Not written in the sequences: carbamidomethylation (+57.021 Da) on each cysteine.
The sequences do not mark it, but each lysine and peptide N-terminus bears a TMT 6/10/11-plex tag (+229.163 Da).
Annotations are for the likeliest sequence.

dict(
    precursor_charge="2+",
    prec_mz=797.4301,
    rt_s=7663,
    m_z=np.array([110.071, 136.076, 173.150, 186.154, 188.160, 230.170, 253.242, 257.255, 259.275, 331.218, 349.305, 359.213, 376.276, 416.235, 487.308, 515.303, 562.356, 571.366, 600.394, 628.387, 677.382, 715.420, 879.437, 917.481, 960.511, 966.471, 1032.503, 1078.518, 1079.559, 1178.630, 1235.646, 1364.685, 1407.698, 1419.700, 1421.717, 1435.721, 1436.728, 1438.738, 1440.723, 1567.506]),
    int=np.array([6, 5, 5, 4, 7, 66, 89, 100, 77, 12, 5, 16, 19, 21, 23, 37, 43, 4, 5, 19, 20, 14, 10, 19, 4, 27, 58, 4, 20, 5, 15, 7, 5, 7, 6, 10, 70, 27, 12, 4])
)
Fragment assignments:
y1	376.28
y2	562.36
y3	677.38
y5	879.44
y6	966.47
y7	1079.56
y8	1178.63
y9	1235.65
b1	359.21
b2	416.24
b3	515.30
b4	628.39
b5	715.42
b7	917.48
b8	1032.50
a1	331.22
a3	487.31
a4	600.39
cleaved tag	230.17
Ranked matches:
* EGVLSSDDWK (99%)
Mass error: +0.3 ppm
From protein: Kynurenine---oxoglutarate transaminase / cysteine-S-conjugate beta-lyase / glutamine (MGAL_10B066677, A0A8B6CIR3)
Residues: 228-237
Protein's organism: Mytilus galloprovincialis
Measured neutral mass: 1592.846 Da

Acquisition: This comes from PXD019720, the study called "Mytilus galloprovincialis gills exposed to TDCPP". Taxon: Mytilus galloprovincialis. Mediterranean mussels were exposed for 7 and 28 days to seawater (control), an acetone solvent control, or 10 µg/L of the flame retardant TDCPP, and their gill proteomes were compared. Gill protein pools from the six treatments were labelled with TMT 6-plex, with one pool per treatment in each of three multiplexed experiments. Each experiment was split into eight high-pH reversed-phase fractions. Digestion protease: trypsin. MS used: LTQ Orbitrap Elite.